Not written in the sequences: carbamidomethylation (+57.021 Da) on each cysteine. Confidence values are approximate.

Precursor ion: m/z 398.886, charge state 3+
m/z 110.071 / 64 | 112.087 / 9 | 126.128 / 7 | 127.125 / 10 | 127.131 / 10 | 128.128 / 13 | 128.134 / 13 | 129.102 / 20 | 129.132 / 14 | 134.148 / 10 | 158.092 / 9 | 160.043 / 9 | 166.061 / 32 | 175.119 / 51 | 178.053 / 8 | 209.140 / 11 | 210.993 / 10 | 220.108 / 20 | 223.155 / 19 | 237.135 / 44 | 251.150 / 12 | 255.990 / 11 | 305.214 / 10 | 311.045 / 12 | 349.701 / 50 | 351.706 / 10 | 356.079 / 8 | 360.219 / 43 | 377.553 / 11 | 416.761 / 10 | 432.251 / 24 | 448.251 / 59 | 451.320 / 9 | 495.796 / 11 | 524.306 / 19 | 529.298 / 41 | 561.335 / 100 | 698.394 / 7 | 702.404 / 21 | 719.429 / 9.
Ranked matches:
1. M(+15.99)GGTLPKYRR: 0.99
Mods: oxidation on M1
Elemental formula: C51H87N17O14S
Monoisotopic mass: 1193.6339 Da
Intensity explained: 24%
Source protein: Glycine N-acyltransferase-like protein Keg1 (Keg1, Q9DCY0)
Protein positions: 229-238
Organism: Mus musculus
Measured neutral mass: 1193.636 Da
Order taken from the database: G3-T4, P6-R9
Ion assignments:
112.087 → immonium R-NH3
158.092 → y1-NH3
175.119 → y1
351.706 → y5-NH3^2+
360.219 → y5^2+
377.553 → p-CH4SO^3+
416.761 → y6^2+
495.796 → y8^2+
524.306 → y9^2+
702.404 → y5-NH3
719.429 → y5

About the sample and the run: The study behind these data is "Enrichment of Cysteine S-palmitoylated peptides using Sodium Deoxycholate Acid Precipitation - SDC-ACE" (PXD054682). The study's record names Acyrthosiphon pisum and Mus musculus. Conditions of this sample: material: tissue membrane protein fraction (pooled TMT mix of six tissues); tmt channels: kidney, heart, brain, liver, brown adipose tissue, white adipose tissue (2 replicates each), tissue mixture; extract: SDC-ACE enriched de-palmitoylated peptides; method: TMTpro labelling, high pH RP fractionation, Orbitrap Exploris 480, HCD; fraction: high pH fraction 03. Digest: trypsin. Fragmentation was done with HCD.